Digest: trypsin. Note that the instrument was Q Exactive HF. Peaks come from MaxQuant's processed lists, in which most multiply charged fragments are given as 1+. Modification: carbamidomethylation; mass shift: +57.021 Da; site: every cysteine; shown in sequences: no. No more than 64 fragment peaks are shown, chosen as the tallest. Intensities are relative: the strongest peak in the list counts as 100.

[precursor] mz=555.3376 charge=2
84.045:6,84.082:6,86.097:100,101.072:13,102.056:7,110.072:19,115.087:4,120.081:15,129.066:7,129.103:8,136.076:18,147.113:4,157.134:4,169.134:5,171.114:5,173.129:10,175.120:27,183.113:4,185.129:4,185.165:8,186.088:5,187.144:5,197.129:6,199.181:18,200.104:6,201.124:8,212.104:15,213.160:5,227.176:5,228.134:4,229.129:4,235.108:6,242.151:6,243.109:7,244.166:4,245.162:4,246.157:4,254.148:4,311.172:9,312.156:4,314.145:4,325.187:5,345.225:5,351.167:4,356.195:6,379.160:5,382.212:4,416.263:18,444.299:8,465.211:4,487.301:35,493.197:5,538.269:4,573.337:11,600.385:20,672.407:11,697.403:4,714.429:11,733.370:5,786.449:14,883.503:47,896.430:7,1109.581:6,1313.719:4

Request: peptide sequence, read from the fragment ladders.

Precursor (2+) at m/z 555.3376: neutral mass 1108.661 Da.

Take water plus a proton (19.018) as the start and read the y series from the C-terminus:
y1 175.120: +156.102 = R
y3 345.225: +170.105 = maybe A + V, or G + L/I; order not shown
y4 444.299: +99.074 = V
y5 573.337: +129.038 = E
y6 672.407: +99.070 = V
y7 786.449: +114.042 = N
y8 883.503: +97.054 = P
From the end of the y ladder to the whole peptide (MH+): 226.16 = tentatively L/I + L/I

Putting the steps together: [226.16]PNVEV[170.105]R. This is not a full sequence.

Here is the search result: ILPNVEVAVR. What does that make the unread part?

226.16: IL, 226.168 by calculation
170.105: AV, 170.106 by calculation
Total: 1108.660 Da calculated, 1108.661 Da from the precursor.

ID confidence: very high, 98%
Peak assignments:
y1	175.120
y3	345.225
y4	444.299
y5	573.337
y6	672.407
y7	786.449
y8	883.503
b2	227.176
a2	199.181
int(PNV)	311.172
int(LPN)	325.187
imm(E-18)	84.045
imm(L/I)	86.097
imm(E)	102.056